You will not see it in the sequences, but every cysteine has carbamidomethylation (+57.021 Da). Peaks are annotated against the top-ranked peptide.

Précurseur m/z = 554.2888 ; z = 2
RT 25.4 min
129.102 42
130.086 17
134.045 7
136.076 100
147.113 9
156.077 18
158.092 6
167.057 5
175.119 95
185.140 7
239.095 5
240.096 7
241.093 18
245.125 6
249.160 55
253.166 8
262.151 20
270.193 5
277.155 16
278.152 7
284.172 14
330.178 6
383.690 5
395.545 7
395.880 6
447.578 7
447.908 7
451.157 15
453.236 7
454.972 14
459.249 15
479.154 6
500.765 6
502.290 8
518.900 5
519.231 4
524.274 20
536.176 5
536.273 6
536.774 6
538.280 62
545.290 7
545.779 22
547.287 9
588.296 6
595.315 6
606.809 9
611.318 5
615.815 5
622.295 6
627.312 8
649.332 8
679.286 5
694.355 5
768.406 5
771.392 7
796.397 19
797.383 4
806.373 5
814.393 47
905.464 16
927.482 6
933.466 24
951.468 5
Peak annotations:
136.076 imm. Y
158.092 y1-NH3
175.119 y1
249.160 a2
277.155 b2
459.249 y3
545.290 precursor-H2O++
545.779 precursor-NH3++
588.296 y4
649.332 b5
768.406 a6
796.397 b6
814.393 y6-NH3
905.464 a7
927.482 y7-NH3
933.466 b7
Proposed sequence: YISREFHR
Chance of being right: 0.98
Runners-up: none close
Modified residues: none; Precursor mass error: +0.8 ppm; Intensity explained: 48%; Backbone bonds with an ion: 5 of 7; Source protein: Alpha-crystallin A chain (CRYAA, P02489); Residues: 109-116; Taxon: Homo sapiens; Precursor neutral mass: 1106.563 Da; Specificity: one end was not made by the enzyme

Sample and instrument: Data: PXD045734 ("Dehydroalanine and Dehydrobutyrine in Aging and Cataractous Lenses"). Organism: Homo sapiens. The sample: material: lens fiber cells; extract: urea-insoluble fraction; lens region: outer nucleus. enzyme=trypsin. Spectra from Q Exactive, fragmentation method HCD.